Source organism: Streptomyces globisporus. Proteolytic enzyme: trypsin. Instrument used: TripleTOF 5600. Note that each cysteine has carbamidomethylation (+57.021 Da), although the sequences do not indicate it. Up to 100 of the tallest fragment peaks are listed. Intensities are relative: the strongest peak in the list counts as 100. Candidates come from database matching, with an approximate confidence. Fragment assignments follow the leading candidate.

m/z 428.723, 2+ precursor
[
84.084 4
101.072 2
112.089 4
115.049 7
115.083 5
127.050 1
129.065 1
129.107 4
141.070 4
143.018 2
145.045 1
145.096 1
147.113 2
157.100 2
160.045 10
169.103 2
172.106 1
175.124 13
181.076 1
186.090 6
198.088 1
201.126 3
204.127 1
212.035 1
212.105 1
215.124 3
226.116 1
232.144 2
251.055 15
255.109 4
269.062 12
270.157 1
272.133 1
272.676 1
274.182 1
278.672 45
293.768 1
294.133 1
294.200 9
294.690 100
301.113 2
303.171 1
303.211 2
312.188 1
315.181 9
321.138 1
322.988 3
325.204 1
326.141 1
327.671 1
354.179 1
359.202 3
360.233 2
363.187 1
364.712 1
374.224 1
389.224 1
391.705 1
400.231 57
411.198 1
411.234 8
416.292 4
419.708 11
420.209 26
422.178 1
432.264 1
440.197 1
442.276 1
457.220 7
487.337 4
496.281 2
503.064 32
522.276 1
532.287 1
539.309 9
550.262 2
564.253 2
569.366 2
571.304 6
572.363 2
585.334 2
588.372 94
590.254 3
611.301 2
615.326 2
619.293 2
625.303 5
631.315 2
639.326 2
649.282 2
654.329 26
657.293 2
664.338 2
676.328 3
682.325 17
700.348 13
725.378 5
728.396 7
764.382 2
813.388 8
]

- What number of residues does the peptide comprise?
  It contains 9 residues.

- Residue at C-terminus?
  Arginine (R).

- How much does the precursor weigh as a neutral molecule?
  From (m/z − 1.00728) × 2 we get 855.431 Da.

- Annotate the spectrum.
  b2: 115.049
b3: 186.090
y2: 232.144
y5-NH3^2: 270.157
y5^2: 278.672
b4: 301.113
y6-NH3^2: 327.671
y7-NH3^2: 363.187
y8-NH3^2: 391.705
y4: 400.231
prec-NH3^2: 420.209
b5-NH3: 440.197
b5: 457.220
y5-NH3: 539.309
b7: 625.303
y6-NH3: 654.329
b8: 682.325
y7-NH3: 725.378

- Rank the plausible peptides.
  GGADRPAGR (confident)

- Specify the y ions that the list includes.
  y2, y4 and y5.

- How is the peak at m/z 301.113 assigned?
  That's b4 at m/z 301.113, in other words the first 4 residues (GGAD), charge 1+.

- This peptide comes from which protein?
  Small ribosomal subunit protein uS3 (rpsC, A0ABN8UUH0), residues 228 to 236.

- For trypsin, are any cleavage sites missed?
  There are none.